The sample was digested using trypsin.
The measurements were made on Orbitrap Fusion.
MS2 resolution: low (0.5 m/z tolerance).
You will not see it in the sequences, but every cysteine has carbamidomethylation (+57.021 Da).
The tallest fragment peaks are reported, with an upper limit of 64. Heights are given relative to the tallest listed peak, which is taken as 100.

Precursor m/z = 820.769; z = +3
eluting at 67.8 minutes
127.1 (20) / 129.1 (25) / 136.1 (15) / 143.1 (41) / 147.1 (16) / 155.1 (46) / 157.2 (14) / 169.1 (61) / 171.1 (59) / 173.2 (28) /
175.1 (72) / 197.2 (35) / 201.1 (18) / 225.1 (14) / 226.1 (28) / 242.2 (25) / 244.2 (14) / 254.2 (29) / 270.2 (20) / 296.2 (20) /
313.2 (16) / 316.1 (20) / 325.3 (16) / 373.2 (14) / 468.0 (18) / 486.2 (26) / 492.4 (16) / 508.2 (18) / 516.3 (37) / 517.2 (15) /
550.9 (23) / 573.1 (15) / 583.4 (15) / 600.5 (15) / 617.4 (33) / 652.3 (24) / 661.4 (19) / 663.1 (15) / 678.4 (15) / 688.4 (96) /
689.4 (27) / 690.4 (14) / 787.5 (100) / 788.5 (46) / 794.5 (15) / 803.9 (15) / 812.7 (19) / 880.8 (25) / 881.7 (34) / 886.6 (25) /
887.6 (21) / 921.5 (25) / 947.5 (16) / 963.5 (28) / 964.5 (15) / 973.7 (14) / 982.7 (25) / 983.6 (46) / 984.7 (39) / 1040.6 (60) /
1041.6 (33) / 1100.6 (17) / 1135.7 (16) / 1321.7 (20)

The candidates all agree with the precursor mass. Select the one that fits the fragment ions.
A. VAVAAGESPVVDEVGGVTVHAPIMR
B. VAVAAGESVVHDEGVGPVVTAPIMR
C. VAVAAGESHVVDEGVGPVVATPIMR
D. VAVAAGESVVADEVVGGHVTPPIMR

Candidate C.

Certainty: 99%
Peaks accounted for:
m/z 175.1: y1
m/z 516.3: y4
m/z 617.4: y5
m/z 688.4: y6
m/z 787.5: y7
m/z 886.6: y8
m/z 983.6: y9
m/z 492.4: y9++
m/z 1040.6: y10
m/z 171.1: b2
m/z 270.2: b3
m/z 921.5: b10
m/z 1135.7: b12
m/z 1321.7: b14
m/z 661.4: b14++
m/z 157.2: y1-H2O
m/z 652.3: b14-H2O++
m/z 143.1: a2
m/z 242.2: a3
m/z 517.2: y4 M+1
m/z 689.4: y6 M+1
m/z 788.5: y7 M+1
m/z 1041.6: y10 M+1